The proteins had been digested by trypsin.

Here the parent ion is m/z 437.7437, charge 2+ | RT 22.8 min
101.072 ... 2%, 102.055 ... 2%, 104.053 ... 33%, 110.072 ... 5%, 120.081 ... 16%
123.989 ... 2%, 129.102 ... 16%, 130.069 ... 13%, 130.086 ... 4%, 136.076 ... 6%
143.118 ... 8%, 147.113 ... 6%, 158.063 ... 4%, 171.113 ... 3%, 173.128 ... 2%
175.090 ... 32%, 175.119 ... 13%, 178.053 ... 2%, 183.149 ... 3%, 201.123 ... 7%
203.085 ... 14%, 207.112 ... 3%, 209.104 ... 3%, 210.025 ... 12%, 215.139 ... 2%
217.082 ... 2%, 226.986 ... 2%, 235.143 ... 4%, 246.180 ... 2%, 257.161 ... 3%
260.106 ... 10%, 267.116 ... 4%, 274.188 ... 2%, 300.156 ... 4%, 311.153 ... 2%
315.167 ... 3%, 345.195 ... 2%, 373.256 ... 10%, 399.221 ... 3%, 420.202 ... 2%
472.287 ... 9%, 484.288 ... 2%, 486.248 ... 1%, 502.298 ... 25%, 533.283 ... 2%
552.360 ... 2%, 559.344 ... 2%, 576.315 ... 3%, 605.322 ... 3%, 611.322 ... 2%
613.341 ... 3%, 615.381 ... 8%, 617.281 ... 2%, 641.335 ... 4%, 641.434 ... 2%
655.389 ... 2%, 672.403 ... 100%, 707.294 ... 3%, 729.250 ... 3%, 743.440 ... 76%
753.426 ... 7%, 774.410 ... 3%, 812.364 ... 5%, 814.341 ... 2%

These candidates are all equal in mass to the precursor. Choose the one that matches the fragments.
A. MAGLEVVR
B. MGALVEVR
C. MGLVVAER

A. Matched fragment ions of the b and y series: 9 for A, 6 for B and 2 for C.

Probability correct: 0.99
Ion assignments: 102.055 E immonium, 104.053 M immonium, 143.118 internal GL-CO, 171.113 internal GL, 175.090 a2, 175.119 y1, 203.085 b2, 257.161 y2-NH3, 260.106 b3, 274.188 y2, 300.156 internal GLE, 373.256 y3, 399.221 internal GLEV, 484.288 y4-H2O, 502.298 y4, 615.381 y5, 672.403 y6, 743.440 y7